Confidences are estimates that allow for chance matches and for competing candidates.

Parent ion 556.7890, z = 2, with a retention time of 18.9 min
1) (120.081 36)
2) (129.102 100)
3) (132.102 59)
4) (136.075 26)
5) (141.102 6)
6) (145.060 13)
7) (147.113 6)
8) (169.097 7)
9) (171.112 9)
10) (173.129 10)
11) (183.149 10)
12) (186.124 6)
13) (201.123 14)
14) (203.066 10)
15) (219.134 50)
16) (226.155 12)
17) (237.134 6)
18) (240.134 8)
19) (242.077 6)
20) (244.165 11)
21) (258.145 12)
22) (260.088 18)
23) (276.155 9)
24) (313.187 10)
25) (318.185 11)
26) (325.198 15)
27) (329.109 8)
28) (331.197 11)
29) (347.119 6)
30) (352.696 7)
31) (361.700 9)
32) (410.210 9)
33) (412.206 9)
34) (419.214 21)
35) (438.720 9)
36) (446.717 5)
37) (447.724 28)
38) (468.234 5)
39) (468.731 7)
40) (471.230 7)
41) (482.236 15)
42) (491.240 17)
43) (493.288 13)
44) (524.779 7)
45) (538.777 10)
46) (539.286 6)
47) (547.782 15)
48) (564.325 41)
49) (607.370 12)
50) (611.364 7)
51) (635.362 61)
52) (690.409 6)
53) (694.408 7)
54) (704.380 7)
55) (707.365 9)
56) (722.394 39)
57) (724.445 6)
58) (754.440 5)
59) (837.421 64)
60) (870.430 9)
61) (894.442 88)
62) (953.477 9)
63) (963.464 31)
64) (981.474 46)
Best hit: APRPAAASDGSL
Confidence: confident
Elemental formula: C46H77N15O17
Mass error: +1.1 ppm
Matched intensity: 68%
Bonds covered: 9 of 11
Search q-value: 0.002
Protein's organism: Homo sapiens
Measured neutral mass: 1111.563 Da
Residues the ladder does not order: A1-P2, P4-A5
Annotation:
- b10, 894.44
- b9, 837.42
- b7, 635.36
- y1, 132.10
- y2, 219.13
- b11, 981.47
- b6, 564.33
- b8, 722.39
- b11-H2O, 963.46
- b10(2+), 447.72
- b9(2+), 419.21
- internal SDG, 260.09
- b11(2+), 491.24
- b3, 325.20
- b11-H2O(2+), 482.24
- precursor-H2O(2+), 547.78
- y2-H2O, 201.12
- b5, 493.29
- internal GS, 145.06
- a7, 607.37
- y3-H2O, 258.15
- b7(2+), 318.19
- internal SD, 203.07
- b9-H2O(2+), 410.21
- b8(2+), 361.70
- a11, 953.48
- y3, 276.16
- b10-H2O(2+), 438.72
- internal PAA, 240.13
- b2, 169.10
- b8-H2O, 704.38
- b8-H2O(2+), 352.70
- internal SDG-H2O, 242.08
- internal SDGS, 347.12
- a2, 141.10

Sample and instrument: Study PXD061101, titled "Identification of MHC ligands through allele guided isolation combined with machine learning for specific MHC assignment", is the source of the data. Source species: Homo sapiens. Note that the peptides were measured with no protease digestion. Acquisition: HCD on Q Exactive.